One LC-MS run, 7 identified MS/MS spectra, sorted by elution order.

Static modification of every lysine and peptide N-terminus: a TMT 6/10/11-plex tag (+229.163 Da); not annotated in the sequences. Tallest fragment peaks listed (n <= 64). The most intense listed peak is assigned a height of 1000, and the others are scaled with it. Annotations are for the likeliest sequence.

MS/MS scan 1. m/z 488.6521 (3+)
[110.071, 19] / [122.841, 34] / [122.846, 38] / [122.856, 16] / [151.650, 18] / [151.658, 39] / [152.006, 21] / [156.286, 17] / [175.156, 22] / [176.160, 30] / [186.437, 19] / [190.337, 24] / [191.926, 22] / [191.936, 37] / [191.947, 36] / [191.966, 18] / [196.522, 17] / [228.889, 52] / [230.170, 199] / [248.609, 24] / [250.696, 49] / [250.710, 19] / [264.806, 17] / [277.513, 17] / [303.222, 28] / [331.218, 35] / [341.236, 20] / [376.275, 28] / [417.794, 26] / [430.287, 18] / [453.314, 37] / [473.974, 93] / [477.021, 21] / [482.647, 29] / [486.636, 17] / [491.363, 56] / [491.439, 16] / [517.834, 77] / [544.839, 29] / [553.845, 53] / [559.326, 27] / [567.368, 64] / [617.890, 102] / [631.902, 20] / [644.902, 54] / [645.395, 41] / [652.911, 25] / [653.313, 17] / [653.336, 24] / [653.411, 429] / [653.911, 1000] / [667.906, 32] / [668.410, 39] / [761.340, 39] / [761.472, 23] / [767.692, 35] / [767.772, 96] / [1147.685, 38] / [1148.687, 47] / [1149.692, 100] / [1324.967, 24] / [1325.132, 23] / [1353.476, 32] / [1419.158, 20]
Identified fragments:
- 230.17: tag ion
- 517.83: y5++
- 567.37: y6++
- 453.31: y4++
- 331.22: b1
- 544.84: b6++
- 482.65: precursor-H2O+++
- 303.22: a1
- 376.28: y1
- 559.33: b3
- 417.79: y3++
- 430.29: b2
Assignment: TVEATKK
Certainty: high
Also possible: none found
Precursor mass error: +1.2 ppm

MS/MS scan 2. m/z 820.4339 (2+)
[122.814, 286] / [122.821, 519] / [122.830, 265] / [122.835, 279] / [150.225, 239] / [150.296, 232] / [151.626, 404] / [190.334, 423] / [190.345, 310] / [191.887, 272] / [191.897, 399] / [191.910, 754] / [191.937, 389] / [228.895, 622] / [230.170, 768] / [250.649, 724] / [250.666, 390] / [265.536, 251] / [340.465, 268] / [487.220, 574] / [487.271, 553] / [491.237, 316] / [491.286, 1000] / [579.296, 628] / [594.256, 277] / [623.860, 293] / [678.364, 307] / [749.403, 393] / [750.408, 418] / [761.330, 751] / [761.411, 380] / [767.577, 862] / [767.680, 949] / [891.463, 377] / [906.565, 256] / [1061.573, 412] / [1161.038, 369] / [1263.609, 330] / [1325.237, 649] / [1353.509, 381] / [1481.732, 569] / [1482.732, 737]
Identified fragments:
- 230.17: tag ion
- 579.30: b3
- 1061.57: y8
- 749.40: b5
- 891.46: y6
- 1263.61: y10
- 678.36: b4
Assignment: FSDVAGAEEEK
Certainty: high
Also possible: none found
Precursor mass error: +1.6 ppm

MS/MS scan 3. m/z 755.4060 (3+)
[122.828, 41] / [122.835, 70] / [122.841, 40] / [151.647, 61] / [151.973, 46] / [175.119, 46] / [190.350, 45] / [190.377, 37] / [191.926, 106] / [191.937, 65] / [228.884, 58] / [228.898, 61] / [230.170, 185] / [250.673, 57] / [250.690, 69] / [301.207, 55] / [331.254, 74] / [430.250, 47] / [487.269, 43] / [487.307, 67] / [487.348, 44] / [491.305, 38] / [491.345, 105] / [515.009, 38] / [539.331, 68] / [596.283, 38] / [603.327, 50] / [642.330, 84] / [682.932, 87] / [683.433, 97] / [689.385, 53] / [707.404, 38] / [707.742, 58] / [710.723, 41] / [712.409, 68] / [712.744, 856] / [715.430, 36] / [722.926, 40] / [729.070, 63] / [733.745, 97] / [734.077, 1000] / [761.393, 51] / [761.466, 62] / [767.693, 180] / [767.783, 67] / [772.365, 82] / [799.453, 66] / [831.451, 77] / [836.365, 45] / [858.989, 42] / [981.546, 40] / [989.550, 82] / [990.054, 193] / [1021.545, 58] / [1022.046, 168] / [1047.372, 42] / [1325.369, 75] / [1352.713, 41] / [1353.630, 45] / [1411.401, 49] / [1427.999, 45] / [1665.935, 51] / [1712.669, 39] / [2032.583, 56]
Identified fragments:
- 734.08: precursor-CH4SO+++
- 230.17: tag ion
- 772.37: b6-CH4SO
- 831.45: b12++
- 539.33: y5-CH4SO
- 301.21: b1
- 603.33: y5
- 430.25: b2
- 175.12: y1
- 836.37: b6
- 487.27: b3
Assignment: AEGSM(ox)DAGNLLKPM(ox)LAR
Certainty: high
Also possible: none found
Precursor mass error: -4.8 ppm

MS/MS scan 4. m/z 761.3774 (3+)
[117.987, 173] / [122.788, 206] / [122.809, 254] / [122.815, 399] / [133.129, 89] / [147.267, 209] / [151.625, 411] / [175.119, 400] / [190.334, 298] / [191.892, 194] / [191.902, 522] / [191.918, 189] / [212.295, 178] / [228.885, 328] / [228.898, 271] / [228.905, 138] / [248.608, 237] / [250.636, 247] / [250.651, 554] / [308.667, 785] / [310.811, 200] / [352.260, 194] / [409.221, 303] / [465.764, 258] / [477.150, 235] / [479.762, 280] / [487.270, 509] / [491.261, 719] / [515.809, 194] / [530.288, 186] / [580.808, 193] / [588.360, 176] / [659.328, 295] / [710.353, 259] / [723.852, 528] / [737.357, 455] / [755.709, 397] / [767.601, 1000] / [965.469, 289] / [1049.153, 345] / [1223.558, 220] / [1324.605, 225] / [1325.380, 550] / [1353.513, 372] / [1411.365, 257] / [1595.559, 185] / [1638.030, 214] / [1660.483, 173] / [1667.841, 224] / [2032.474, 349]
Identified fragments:
- 308.67: b3++
- 723.85: b10++
- 737.36: y6
- 175.12: y1
- 659.33: b9++
- 965.47: y8
- 479.76: b6++
- 1324.61: y11
- 1223.56: y10
- 530.29: b7++
Assignment: RDDQTLTEEEVTQAFDR
Certainty: high
Also possible: none found
Precursor mass error: +3.4 ppm

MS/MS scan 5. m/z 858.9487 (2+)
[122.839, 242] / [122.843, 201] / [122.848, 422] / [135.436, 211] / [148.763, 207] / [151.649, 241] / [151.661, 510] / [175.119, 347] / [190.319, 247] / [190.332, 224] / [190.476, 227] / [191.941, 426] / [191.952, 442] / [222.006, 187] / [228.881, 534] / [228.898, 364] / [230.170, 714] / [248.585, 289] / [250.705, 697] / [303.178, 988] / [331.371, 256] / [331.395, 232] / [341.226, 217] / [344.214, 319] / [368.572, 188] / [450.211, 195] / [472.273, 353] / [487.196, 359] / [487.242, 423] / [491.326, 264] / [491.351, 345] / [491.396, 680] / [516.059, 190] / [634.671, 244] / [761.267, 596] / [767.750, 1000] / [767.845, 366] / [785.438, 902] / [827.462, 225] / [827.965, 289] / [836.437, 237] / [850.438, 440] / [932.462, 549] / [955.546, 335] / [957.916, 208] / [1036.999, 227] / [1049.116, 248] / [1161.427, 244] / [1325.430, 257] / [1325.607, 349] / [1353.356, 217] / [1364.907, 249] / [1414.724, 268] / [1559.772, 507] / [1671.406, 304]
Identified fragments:
- 303.18: y3
- 785.44: b5
- 230.17: tag ion
- 932.46: y9
- 850.44: precursor-NH3++
- 472.27: b2
- 175.12: y1
- 955.55: b7
- 344.21: b1
- 1414.72: b11
Assignment: NQVVDLGVNMDGAR
Certainty: high
Also possible: none found
Precursor mass error: +0.1 ppm

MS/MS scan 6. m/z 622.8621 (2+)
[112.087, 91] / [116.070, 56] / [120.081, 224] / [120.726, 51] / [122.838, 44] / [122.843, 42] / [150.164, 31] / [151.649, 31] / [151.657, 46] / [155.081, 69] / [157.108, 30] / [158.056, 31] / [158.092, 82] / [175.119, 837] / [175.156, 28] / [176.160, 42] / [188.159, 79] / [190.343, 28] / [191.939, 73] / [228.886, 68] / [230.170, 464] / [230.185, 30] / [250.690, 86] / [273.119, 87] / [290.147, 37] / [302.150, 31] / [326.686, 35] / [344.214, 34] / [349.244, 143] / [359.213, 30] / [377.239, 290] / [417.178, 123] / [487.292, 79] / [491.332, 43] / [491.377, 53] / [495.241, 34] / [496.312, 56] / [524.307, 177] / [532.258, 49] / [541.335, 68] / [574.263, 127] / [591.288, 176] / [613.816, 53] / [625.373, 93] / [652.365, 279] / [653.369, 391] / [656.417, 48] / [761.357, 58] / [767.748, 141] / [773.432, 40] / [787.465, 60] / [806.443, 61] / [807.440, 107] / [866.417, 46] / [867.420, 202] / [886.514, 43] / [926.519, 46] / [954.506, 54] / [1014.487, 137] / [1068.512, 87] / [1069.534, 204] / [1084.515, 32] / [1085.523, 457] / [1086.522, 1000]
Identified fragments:
- 175.12: y1
- 230.17: tag ion
- 112.09: Imm-R-NH3
- 158.09: y1-NH3
- 787.47: b5
- 656.42: b4
- 886.51: y8
- 773.43: y7
- 157.11: y1-H2O
- 359.21: b1
Assignment: EILAMPSVR
Certainty: high
Also possible: none found
Precursor mass error: -5.2 ppm

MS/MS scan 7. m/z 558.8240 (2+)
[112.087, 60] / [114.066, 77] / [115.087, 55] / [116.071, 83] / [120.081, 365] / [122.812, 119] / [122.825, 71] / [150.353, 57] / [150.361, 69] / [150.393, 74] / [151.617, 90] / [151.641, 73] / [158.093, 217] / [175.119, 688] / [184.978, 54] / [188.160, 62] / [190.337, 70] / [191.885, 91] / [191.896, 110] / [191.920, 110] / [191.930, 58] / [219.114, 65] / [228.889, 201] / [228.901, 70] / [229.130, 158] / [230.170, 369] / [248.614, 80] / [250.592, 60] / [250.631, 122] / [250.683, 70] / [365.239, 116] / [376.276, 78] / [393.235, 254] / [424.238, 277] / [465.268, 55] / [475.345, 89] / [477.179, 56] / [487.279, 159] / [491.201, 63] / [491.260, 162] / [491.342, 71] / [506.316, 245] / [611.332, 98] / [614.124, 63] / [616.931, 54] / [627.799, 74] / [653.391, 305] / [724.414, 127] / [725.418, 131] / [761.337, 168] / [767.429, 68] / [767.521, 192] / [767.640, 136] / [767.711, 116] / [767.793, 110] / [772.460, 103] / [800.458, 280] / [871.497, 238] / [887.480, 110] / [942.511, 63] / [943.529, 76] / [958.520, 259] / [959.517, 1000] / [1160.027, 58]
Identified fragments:
- 175.12: y1
- 230.17: tag ion
- 120.08: Imm-F
- 653.39: b3
- 800.46: b4
- 393.24: b1
- 506.32: b2
- 871.50: b5
- 158.09: y1-NH3
- 229.13: y2-NH3
- 724.41: y6
- 365.24: a1
- 772.46: a4
- 611.33: y5
- 112.09: Imm-R-NH3
Assignment: YLFFAAR
Certainty: very high
Also possible: none found
Precursor mass error: +0.4 ppm

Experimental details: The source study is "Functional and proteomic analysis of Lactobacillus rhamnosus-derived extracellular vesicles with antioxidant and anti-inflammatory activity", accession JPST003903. Taxon: Lacticaseibacillus rhamnosus. The sample: strain: BS-Pro-8 (KCTC 15876BP); material: bacterial vesicles (extracellular vesicles and cell-derived vesicles, pooled); method: TMT 6-plex, nano-LC C18, Orbitrap Exploris 480; tmt channels: extracellular vesicles and cell-derived vesicles. Digested with trypsin. The data were collected using HCD fragmentation.